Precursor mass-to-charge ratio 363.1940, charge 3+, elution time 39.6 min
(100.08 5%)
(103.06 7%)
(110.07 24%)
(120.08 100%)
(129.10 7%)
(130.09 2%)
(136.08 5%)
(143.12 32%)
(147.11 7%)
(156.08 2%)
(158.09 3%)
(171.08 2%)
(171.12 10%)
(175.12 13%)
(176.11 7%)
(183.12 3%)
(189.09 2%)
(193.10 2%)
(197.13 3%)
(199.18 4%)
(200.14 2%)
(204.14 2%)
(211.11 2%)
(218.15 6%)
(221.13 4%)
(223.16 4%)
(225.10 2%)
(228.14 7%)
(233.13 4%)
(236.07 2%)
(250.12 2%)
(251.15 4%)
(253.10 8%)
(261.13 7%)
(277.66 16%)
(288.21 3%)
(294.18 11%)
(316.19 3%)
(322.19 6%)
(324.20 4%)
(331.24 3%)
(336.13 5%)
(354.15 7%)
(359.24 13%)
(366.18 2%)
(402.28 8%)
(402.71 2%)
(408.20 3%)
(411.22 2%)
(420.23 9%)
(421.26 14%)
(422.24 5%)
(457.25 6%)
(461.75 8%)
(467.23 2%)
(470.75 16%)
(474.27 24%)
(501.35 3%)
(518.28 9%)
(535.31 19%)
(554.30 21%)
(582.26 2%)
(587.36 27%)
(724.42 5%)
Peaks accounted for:
F immonium	120.08
y5	587.36
y4	474.27
H immonium	110.07
y8²⁺	470.75
y3	359.24
y1	175.12
y5²⁺	294.18
y7²⁺	420.23
internal-DH	253.10
y8-H2O²⁺	461.75
internal-TDH	354.15
y4-NH3	457.25
y6	724.42
internal-TDH-H2O	336.13
internal-HL-CO	223.16
internal-HL	251.15
a2	221.13
y1-NH3	158.09
y2	288.21
y7-H2O²⁺	411.22
internal-DH-CO	225.10
internal-TDHL	467.23
internal-DHL	366.18
Potential peptides:
1. FTDHLDALR (prob. 0.99)
Modifications: none; Chemical formula: C48H74N14O15; Calculated mass: 1086.5458 Da; Explained intensity: 54%; Backbone bonds with an ion: 8 of 8; Source protein: Fe-S cluster assembly protein SufD (sufD, A0AAW9JWN3); Position in protein: 6-14

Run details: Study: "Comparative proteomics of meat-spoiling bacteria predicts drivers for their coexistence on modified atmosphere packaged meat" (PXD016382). Recorded for this sample: material: bacterial cells; medium: meat simulation medium; time: exponential growth phase. The proteins were cleaved with trypsin. Fragmentation by HCD; spectra measured on Q Exactive HF-X.